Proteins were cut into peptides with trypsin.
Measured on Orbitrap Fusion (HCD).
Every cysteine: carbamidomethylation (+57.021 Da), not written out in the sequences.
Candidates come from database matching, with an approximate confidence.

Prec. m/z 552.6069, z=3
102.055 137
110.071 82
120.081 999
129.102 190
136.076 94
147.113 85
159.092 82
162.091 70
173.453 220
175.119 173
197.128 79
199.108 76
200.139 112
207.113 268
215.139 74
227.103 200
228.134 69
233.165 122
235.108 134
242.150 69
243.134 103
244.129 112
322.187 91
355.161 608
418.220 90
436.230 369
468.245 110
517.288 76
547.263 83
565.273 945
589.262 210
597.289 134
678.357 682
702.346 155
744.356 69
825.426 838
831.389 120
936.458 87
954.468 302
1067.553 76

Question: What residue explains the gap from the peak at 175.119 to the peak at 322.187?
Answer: Observed 147.068, residue mass 147.068, matched to phenylalanine (F).

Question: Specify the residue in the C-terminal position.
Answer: Arginine (R).

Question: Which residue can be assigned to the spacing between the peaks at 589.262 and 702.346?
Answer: The difference is 113.084, which corresponds to leucine or isoleucine (L/I), residue mass 113.084.

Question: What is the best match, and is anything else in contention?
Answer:
* FSPEQIEFLENFR (99%)

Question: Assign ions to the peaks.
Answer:
175.119 → y1
322.187 → y2
436.230 → y3
565.273 → y4
678.357 → y5
825.426 → y6
954.468 → y7
1067.553 → y8
235.108 → b2
589.262 → b5
702.346 → b6
831.389 → b7
418.220 → y3-H2O
547.263 → y4-H2O
936.458 → y7-H2O
207.113 → a2
199.108 → PE-CO internal
215.139 → IE-CO internal
227.103 → PE internal
242.150 → QI internal
243.134 → IE internal
355.161 → PEQ internal
468.245 → PEQI internal
597.289 → PEQIE internal
744.356 → PEQIEF internal
102.055 → imm(E)
120.081 → imm(F)

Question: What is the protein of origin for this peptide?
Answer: Acetyltransferase (SMUL_3186, A0AA86E429, Sulfurospirillum multivorans), residues 141 to 153.

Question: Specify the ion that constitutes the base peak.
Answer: m/z 120.081 is imm(F): the immonium ion of phenylalanine.

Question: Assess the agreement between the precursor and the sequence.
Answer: With a calculated m/z of 552.6070, the error comes to -0.2 ppm.

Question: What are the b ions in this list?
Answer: b2, b5, b6 and b7.